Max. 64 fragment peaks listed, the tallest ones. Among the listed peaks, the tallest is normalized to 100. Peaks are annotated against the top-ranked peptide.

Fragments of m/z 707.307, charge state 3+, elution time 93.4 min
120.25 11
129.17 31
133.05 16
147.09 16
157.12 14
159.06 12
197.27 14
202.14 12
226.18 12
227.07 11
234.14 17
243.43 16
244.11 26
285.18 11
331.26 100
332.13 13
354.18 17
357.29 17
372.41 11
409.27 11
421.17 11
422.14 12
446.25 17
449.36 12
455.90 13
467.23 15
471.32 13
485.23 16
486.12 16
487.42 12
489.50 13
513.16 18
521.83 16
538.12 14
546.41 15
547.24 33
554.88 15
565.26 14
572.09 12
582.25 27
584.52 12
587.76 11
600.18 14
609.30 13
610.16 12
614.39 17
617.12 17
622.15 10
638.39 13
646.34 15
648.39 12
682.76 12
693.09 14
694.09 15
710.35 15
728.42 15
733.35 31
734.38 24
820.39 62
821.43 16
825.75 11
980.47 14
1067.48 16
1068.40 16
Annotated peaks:
* 147.09 = y1
* 234.14 = y2
* 331.26 = y3
* 446.25 = y4
* 547.24 = y5
* 646.34 = y6
* 733.35 = y7
* 820.39 = y8
* 980.47 = y9
* 1067.48 = y10
* 129.17 = y1-H2O
* 244.11 = b3-H3PO4
* 485.23 = b5-H3PO4
* 600.18 = b6-H3PO4
* 521.83 = b10-H3PO4^2
* 821.43 = y8 iso1
Assignment: SS(+79.97)SQLDQLNSC(+57.02)SSVTDPSK, probability 45%; alternatively S(+79.97)SSQLDQLNSC(+57.02)SSVTDPSK, probability 40%; alternatively SSS(+79.97)QLDQLNSC(+57.02)SSVTDPSK, probability 15%
The fragments leave the site open.
Source protein: Serine/threonine-protein kinase SCH9 (SCH9, P11792) | Species: Saccharomyces cerevisiae

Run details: The sample was obtained from Saccharomyces cerevisiae. Protein digestion was performed with trypsin. The experiment used Orbitrap Fusion Lumos as its mass spectrometer. The fragment scans are low resolution (about ±0.5 m/z).